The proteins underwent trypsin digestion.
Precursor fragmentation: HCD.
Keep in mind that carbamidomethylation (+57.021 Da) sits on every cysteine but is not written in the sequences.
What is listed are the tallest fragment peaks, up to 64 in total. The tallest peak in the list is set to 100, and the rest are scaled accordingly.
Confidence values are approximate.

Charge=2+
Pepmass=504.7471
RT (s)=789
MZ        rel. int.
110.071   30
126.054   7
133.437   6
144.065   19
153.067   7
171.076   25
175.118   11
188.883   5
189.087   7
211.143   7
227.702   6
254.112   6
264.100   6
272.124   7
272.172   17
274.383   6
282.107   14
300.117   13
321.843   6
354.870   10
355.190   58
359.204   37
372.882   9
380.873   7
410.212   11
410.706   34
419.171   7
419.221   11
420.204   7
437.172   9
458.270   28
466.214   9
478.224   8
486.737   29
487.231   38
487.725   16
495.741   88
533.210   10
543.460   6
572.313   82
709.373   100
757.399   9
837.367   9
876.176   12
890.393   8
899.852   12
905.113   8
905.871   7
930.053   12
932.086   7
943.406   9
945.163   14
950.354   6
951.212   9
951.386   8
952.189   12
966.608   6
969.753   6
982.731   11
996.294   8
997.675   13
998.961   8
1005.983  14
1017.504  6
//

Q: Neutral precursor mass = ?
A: First m/z − 1.00728, then × 2: 1007.480 Da.

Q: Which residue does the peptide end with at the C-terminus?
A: Arginine, symbol R.

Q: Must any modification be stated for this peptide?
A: Yes. What should be reported: acetylation on the N-terminus.

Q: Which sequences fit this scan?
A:
  [Acetyl]-EQHNVSPR (99%)

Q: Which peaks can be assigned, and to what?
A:
ion	m/z
y1	175.118
y2	272.172
y3	359.204
y4	458.270
y5	572.313
y6	709.373
y6²⁺	355.190
y7²⁺	419.221
b2	300.117
b3	437.172
y7-H2O²⁺	410.212
y7-NH3²⁺	410.706
b2-H2O	282.107
b3-H2O	419.171
b4-H2O	533.210
a1	144.065
a2	272.124
prec-H2O²⁺	495.741
immonium H	110.071